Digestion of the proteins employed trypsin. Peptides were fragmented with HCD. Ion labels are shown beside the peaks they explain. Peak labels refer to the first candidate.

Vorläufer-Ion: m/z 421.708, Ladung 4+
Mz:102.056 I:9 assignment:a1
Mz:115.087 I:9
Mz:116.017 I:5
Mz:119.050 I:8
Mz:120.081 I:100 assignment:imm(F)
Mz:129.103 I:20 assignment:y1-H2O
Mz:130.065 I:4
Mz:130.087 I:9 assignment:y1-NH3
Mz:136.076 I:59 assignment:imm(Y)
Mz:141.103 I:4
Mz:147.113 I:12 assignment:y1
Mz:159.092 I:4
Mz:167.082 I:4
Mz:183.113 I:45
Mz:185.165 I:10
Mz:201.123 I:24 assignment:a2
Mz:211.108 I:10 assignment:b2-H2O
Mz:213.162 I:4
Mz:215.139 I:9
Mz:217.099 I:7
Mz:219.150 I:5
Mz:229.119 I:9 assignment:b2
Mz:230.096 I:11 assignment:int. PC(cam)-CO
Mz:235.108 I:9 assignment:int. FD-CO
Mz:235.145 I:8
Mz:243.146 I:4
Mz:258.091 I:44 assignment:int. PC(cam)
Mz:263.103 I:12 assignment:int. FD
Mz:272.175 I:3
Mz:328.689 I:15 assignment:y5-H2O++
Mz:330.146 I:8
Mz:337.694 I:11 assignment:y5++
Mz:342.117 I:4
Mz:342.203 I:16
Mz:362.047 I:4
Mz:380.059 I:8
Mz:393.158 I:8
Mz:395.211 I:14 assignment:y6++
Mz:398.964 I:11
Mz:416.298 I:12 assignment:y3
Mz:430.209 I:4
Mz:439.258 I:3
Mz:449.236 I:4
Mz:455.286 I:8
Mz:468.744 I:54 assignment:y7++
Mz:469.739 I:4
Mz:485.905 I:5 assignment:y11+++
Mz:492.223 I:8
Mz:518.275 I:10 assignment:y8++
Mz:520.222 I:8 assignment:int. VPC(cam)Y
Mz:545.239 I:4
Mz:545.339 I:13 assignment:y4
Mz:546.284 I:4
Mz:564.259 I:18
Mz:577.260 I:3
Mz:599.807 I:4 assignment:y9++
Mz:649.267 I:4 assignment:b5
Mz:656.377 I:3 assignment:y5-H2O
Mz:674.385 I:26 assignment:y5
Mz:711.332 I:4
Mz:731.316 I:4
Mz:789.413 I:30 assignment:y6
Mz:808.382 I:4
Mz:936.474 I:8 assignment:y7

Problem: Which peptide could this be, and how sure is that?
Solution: EVPC(cam)YVFDEELRK
Match confidence: 99%

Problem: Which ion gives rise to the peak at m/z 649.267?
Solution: The signal at m/z 649.267 corresponds to b5, namely the first 5 residues (EVPCY), charge 1+.

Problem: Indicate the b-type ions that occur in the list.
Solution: b2 and b5.

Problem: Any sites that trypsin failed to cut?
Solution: Yes; the enzyme missed 1, after R12.

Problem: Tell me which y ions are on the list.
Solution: y1, y3, y4, y5, y6, y7, y8, y9 and y11.